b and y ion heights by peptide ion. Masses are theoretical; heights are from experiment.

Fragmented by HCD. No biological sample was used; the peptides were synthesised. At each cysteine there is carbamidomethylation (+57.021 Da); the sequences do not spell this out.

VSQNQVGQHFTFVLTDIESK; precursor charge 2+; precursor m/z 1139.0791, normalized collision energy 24
234.145 50 y2
363.187 31 y3
476.271 75 y4
557.268 32 b5
591.298 37 y5
656.336 38 b6
692.346 76 y6
805.430 100 y7
901.447 23 b16 2+
904.499 36 y8
924.978 19 y16 2+
957.989 21 b17 2+
982.000 55 y17 2+
1022.510 21 b18 2+
1051.567 32 y9
1066.026 17 b19 2+
1125.544 32 b10
1152.615 35 y10
1226.591 36 b11
1299.683 31 y11
1373.660 31 b12
1436.742 21 y12
1472.728 56 b13
1585.812 41 b14
1621.822 76 y14
1720.891 34 y15
1801.887 36 b16
1914.971 20 b17

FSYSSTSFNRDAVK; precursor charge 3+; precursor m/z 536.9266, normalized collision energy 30
147.113 100 y1
159.113 4 y3 2+
235.108 37 b2
246.181 16 y2
317.218 18 y3
468.749 10 y8 2+
519.272 38 y9 2+
562.788 33 y10 2+
606.304 96 y11 2+
687.836 88 y12 2+
702.389 11 y6
731.352 84 y13 2+
936.490 18 y8
1037.537 10 y9

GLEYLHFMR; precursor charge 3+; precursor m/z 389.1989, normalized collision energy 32
171.113 17 b2
175.119 33 y1
295.647 100 y4 2+
300.155 1 b3
306.159 26 y2
352.189 24 y5 2+
433.721 9 y6 2+
453.228 95 y3
498.242 6 y7 2+
590.287 94 y4
703.371 41 y5
866.434 3 y6